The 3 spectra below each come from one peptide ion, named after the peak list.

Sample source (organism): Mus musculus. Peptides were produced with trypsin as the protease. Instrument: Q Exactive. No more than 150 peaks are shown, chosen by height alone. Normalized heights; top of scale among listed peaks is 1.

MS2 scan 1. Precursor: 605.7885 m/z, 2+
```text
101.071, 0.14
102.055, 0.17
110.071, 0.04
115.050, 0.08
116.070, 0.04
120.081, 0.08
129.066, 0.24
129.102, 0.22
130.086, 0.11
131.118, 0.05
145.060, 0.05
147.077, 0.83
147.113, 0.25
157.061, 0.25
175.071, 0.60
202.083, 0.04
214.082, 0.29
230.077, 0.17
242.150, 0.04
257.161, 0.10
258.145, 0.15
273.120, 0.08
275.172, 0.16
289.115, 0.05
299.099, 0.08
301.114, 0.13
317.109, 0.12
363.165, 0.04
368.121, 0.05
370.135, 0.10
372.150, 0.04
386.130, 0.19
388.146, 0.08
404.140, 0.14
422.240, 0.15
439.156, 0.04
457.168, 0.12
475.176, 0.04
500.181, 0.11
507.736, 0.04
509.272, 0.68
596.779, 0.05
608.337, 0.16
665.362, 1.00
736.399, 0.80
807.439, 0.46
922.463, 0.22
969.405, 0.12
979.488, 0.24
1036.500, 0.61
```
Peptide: SSGGDAAGVSFQK [high, 99%]
Theoretical neutral mass: 1209.5626 Da
Explained peaks:
Q immonium	101.07
int GG	115.05
F immonium	120.08
int AG	129.07
y1-H2O	129.10
y1-NH3	130.09
int SG	145.06
a2	147.08
y1	147.11
b2-H2O	157.06
b2	175.07
int SGG	202.08
b3-H2O	214.08
int GGD	230.08
y2-H2O	257.16
y2-NH3	258.15
y2	275.17
b4	289.12
int GGDA	301.11
int SGGD	317.11
int SFQ	363.17
b5-H2O	386.13
b5	404.14
y3	422.24
b6-H2O	457.17
b6	475.18
y4	509.27
precursor-H2O(2+)	596.78
y5	608.34
y6	665.36
y7	736.40
y8	807.44
y9	922.46
y10	979.49
y11	1036.50

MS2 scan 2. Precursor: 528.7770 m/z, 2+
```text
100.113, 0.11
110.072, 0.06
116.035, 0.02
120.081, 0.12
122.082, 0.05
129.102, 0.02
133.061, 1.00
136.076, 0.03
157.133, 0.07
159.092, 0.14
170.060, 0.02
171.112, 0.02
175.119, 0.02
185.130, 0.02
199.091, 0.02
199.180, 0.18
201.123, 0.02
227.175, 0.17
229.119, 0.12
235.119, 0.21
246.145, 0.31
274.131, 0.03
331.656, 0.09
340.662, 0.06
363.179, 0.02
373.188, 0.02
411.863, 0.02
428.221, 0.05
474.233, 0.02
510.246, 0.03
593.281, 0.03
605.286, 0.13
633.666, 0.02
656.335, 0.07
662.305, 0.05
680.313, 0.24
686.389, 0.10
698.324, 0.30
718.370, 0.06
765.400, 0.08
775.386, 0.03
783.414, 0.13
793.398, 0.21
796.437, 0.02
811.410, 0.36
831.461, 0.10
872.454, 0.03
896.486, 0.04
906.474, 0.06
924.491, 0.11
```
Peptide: HPGAFTSILN [high, 99%]
Theoretical neutral mass: 1055.5400 Da
Explained peaks:
H immonium	110.07
y1-NH3	116.04
F immonium	120.08
y1	133.06
int IL-CO	199.18
int SI	201.12
int IL	227.18
y2-NH3	229.12
b2	235.12
y2	246.15
b3-H2O	274.13
b7-H2O(2+)	340.66
b4	363.18
int PGAF	373.19
int PGAFT	474.23
b5	510.25
b6-H2O	593.28
b7-H2O	680.31
b7	698.32
a8	783.41
b8-H2O	793.40
b8	811.41
b9-H2O	906.47
b9	924.49

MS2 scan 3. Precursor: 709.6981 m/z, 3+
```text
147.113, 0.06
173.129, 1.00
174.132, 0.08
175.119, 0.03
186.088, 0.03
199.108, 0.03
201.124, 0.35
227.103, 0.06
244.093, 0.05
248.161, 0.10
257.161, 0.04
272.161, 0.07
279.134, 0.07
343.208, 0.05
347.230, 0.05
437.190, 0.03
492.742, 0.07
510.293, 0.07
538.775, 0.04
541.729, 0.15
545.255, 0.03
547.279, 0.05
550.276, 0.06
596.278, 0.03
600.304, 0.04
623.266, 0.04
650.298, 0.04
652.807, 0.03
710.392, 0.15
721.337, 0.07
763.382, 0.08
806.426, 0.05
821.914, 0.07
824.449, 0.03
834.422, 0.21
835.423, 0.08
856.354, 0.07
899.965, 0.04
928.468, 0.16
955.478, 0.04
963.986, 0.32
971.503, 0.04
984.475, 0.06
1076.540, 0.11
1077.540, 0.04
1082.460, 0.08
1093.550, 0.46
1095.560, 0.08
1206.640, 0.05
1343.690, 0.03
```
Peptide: SIAGGVGNQHIPGDNSIYVTK [high, 99%]
Theoretical neutral mass: 2126.0756 Da
Explained peaks:
y1	147.11
a2	173.13
a2 isotope	174.13
int AGG	186.09
b2	201.12
y2	248.16
b3	272.16
y3	347.23
int GNQH	437.19
y4	510.29
y10(2+)	547.28
y15(2+)	821.91
y7	824.45
y17(2+)	899.97
y18(2+)	928.47
y19-NH3(2+)	955.48
y19(2+)	963.99
y10-NH3	1076.54
y10-NH3 isotope	1077.54
y10	1093.55
y11	1206.64
y12	1343.69